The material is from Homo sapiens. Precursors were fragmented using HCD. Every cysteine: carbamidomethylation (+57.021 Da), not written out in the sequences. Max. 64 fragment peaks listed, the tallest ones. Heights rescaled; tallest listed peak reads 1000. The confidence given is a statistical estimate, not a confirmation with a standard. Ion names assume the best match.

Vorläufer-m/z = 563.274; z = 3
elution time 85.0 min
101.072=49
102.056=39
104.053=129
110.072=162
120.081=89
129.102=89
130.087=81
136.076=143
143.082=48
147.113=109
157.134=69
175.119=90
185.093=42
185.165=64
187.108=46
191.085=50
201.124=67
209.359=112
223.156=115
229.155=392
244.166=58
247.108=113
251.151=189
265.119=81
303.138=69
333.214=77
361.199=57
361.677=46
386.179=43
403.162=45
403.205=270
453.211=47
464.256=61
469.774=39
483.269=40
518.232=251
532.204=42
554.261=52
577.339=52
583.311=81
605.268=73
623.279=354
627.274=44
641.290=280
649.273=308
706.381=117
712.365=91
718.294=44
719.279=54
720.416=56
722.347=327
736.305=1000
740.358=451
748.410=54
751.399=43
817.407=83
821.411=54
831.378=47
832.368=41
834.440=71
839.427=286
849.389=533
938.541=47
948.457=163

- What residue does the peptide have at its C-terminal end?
  Arginine (R).

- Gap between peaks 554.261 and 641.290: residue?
  The peaks are 87.029 apart, matching serine (S) with residue mass 87.032.

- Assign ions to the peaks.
  - y1 +R, 175.119
- y3 +NN, 403.205
- y4 +D, 518.232
- y5 +M, 649.273
- y6 +S, 736.305
- y7 +L, 849.389
- y8 +V, 948.457
- b2 +HI, 251.151
- b4 +SD, 453.211
- b5 +T, 554.261
- b6 +S, 641.290
- b7 +V, 740.358
- b8 +V, 839.427
- y3-NH3, 386.179
- y6-H2O, 718.294
- y6-NH3, 719.279
- y7-H2O, 831.378
- y7-NH3, 832.368
- b6-H2O, 623.279
- b7-H2O, 722.347
- b7-H2O++, 361.677
- b8-H2O, 821.411
- a2, 223.156
- a7, 712.365
- int(SV), 187.108
- int(IS), 201.124
- imm. M, 104.053
- imm. H, 110.072

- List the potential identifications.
  HISDTSVVLSMDNNR (near certain)

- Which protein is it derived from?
  Keratin, type II cytoskeletal 6A (KRT6A, P02538), residues 312 to 326 (not unique: other genes encoding it, 3).

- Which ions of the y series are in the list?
  y1, y3, y4, y5, y6, y7 and y8.

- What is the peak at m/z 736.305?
  m/z 736.305 = y6; the last 6 residues (SMDNNR), charge 1+.

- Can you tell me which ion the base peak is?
  The ion observed at m/z 736.305 is y6. It represents the last 6 residues (SMDNNR), charge 1+.